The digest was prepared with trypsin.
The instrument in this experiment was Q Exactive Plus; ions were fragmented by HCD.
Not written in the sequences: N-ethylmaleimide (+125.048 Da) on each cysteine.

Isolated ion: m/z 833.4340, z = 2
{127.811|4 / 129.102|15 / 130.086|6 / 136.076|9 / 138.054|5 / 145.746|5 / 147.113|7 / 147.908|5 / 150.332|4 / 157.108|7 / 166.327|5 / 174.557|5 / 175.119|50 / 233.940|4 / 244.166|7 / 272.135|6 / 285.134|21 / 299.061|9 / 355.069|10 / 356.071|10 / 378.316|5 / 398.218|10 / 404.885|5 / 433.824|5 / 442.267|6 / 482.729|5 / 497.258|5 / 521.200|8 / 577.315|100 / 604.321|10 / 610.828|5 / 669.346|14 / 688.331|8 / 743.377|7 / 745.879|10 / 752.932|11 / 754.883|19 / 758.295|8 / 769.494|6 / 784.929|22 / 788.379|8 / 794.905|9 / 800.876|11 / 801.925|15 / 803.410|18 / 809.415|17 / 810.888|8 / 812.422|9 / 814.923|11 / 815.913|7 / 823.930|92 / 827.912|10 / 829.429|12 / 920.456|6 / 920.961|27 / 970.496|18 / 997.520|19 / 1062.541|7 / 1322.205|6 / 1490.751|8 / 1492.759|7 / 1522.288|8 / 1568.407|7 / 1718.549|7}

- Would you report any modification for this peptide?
  No reportable modification.

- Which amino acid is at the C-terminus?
  Arginine, R.

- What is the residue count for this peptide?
  14 residues long.

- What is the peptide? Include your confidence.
  1) FHIDRPAPQPAFNR 99%

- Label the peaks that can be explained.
  175.119 is y1, 604.321 is y5, 829.429 is y7, 997.520 is y9, 577.315 is y10(2+), 285.134 is b2, 398.218 is b3, 669.346 is b5, 1062.541 is b9, 157.108 is y1-H2O, 272.135 is y2-NH3

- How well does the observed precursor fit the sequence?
  We calculate m/z 833.4341, so the error is -0.1 ppm.

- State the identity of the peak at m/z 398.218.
  The ion observed at m/z 398.218 is b3. It represents the first 3 residues (FHI), charge 1+.